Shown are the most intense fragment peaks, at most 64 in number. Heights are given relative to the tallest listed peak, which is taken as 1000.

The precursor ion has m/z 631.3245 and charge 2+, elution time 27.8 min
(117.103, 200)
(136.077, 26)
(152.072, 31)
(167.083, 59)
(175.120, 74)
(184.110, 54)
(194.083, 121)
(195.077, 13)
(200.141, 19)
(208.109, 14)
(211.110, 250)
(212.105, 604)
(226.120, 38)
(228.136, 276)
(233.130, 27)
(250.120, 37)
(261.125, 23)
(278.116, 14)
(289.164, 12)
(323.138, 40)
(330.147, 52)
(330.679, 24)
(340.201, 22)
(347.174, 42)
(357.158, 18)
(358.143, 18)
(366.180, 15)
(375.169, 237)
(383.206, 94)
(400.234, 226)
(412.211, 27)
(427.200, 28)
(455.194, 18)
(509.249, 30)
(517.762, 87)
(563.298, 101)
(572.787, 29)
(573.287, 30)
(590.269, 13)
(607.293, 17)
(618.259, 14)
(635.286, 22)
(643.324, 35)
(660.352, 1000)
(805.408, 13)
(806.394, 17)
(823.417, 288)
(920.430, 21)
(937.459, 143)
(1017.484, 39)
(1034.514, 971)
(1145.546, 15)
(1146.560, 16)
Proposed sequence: VQPNYPYPQR
ID confidence: 99%
Molecular formula: C58H84N16O16; Theoretical neutral mass: 1260.6251 Da; Mass error: +7.4 ppm; Matched intensity: 85%; Backbone bonds with an ion: 7 of 9; Measured neutral mass: 1260.634 Da
Peak identities: y1 175.120 | y3 400.234 | y4 563.298 | y5 660.352 | y5^2+ 330.679 | y6 823.417 | y6^2+ 412.211 | y7 937.459 | y8 1034.514 | y8^2+ 517.762 | b2 228.136 | y3-NH3 383.206 | y5-NH3 643.324 | y6-NH3 806.394 | y7-NH3 920.430 | y8-NH3 1017.484 | y8-NH3^2+ 509.249 | y9-NH3 1145.546 | b2-NH3 211.110 | a2 200.141 | int. PN-CO 184.110 | int. PN 212.105 | int. QP 226.120 | int. YP-CO 233.130 | int. NY-CO 250.120 | int. YP 261.125 | int. NY 278.116 | int. PNY 375.169 | int. PNYPY 635.286 | imm. Y 136.077

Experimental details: The biological source of the sample is Homo sapiens. Precursors were fragmented using HCD.